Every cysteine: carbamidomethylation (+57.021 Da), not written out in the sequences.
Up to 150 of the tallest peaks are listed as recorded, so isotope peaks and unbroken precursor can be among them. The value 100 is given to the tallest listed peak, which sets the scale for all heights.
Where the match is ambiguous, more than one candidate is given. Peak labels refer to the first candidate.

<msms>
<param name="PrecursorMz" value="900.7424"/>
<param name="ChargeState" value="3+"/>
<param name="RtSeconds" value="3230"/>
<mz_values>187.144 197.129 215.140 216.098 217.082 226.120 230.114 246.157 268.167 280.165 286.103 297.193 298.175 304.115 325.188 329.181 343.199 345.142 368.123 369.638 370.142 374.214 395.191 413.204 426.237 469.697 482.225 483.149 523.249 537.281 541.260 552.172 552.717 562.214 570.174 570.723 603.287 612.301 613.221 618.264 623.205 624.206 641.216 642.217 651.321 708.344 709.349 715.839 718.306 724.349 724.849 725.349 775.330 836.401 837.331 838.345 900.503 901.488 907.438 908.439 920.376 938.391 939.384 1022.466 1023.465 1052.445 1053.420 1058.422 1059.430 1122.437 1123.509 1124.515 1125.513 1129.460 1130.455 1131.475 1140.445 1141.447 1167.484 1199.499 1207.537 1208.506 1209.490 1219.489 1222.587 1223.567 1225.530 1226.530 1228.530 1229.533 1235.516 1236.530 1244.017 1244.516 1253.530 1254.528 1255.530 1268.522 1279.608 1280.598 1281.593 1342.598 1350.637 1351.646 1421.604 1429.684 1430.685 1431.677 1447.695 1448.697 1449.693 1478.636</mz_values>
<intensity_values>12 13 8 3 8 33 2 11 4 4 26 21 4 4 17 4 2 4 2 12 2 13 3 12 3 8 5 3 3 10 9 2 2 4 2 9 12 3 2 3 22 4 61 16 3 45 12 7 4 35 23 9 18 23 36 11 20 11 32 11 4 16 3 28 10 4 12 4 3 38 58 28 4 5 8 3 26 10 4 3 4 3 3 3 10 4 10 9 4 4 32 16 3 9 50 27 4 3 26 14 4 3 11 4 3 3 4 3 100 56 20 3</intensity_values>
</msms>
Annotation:
mz,ion
246.157,y2
374.214,y3
537.281,y4
651.321,y5
708.344,y6
836.401,y7
907.438,y8
1022.466,y9
1123.509,y10
1222.587,y11
1279.608,y12
1350.637,y13
1447.695,y14
724.349,y14++
368.123,b3
483.149,b4
570.174,b5
641.216,b6
369.638,b7++
837.331,b8
938.391,b9
469.697,b9++
1053.420,b10
1140.445,b11
570.723,b11++
1253.530,b12
1421.604,b14
1478.636,b15
603.287,y11-NH3++
1429.684,y14-H2O
1430.685,y14-NH3
715.839,y14-NH3++
552.172,b5-H2O
623.205,b6-H2O
920.376,b9-H2O
1122.437,b11-H2O
1235.516,b12-H2O
618.264,b12-H2O++
613.221,a6
1225.530,a12
197.129,internal PV
217.082,internal TD
226.120,internal PAG
268.167,internal APV
280.165,internal PVT-H2O
286.103,internal TDS-H2O
298.175,internal PVT
304.115,internal TDS
325.188,internal PAGV
329.181,internal AGVT
413.204,internal PVTD
426.237,internal PAGVT
541.260,internal PAGVTD
370.142,b7++ M+1
624.206,b6-H2O M+1
642.217,b6 M+1
709.349,y6 M+1
724.849,y14++ M+1
725.349,y14++ M+2
908.439,y8 M+1
1023.465,y9 M+1
1124.515,y10 M+1
1125.513,y10 M+2
1141.447,b11 M+1
1226.530,a12 M+1
1236.530,b12-H2O M+1
1254.528,b12 M+1
1255.530,b12 M+2
1351.646,y13 M+1
1431.677,y14-NH3 M+1
1448.697,y14 M+1
1449.693,y14 M+2
Peptide call: HDDDSAPVTDSLPAGVTDAQGNYQAR
Estimated confidence: 99%
Elemental formula: C111H170N34O45
Intensity explained: 84%
Cleavages seen: 22 of 25
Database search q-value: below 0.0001
Taxon: Paracoccus denitrificans
Measured neutral mass: 2699.205 Da
Further peaks fit a co-eluting peptide: ITAGVDFNEHDYATDNYGDGANADR (3+), giving b2 215.140, b4 343.199, y8 775.330, y10 1052.445, y12 1268.522

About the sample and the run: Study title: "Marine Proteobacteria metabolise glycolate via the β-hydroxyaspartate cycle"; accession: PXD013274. The sample was sourced from Paracoccus denitrificans PD1222. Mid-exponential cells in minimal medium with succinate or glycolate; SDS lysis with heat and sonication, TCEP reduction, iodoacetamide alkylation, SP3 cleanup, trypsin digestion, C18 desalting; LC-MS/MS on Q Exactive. Proteins were cut into peptides with trypsin. The measurements were made on Q Exactive.